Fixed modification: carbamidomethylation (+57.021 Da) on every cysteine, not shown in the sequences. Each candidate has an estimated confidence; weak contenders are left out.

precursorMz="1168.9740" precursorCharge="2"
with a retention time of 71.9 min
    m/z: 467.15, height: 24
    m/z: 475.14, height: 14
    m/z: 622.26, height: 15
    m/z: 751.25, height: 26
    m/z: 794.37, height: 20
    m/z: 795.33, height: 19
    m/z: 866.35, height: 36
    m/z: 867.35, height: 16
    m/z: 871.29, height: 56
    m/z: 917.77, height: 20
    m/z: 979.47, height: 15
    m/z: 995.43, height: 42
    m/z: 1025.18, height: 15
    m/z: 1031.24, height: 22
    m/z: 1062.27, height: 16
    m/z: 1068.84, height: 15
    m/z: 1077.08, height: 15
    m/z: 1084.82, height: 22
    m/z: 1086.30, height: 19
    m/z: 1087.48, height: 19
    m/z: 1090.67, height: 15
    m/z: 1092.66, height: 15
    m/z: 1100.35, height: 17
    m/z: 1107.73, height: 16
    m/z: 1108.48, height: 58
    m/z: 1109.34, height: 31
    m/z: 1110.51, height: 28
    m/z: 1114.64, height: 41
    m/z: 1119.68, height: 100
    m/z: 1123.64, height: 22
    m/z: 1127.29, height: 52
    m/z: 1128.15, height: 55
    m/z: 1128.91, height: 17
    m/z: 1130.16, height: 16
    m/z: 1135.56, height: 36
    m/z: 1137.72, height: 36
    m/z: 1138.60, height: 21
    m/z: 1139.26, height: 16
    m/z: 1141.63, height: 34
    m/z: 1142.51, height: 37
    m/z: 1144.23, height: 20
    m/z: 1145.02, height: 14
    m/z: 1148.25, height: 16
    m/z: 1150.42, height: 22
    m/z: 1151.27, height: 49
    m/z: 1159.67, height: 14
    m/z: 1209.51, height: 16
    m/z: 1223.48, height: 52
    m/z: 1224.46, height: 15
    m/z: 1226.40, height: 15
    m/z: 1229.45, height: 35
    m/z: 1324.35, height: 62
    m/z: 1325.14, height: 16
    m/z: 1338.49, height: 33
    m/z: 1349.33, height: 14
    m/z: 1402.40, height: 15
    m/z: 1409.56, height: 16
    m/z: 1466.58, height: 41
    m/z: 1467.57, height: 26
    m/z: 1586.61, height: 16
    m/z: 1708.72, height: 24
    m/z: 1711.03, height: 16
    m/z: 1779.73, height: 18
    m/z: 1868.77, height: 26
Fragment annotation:
ion	m/z
y3 +NWR	475.14
y4 +F	622.26
y5 +E	751.25
y6 +D	866.35
y7 +E	995.43
y8 +L	1108.48
y9 +D	1223.48
y10 +D	1338.49
y11 +A	1409.56
y12 +G	1466.58
y19++	1119.68
b8	871.29
b12	1229.45
b15 +LED	1586.61
y6 13C	867.35
y8 13C	1109.34
y9 13C	1224.46
y12 13C	1467.57
Peptide call: VPGDEEEDGADDLEDEFNWR
Assignment confidence: 99%
Not ruled out: -
Modifications: none
Elemental formula: C98H137N25O42
Calculated monoisotopic mass: 2335.9353 Da
Precursor neutral mass: 2335.933 Da

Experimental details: Digestion protease: trypsin. For these spectra the fragmentation method was CID. Fragment m/z values are accurate only to about 0.5.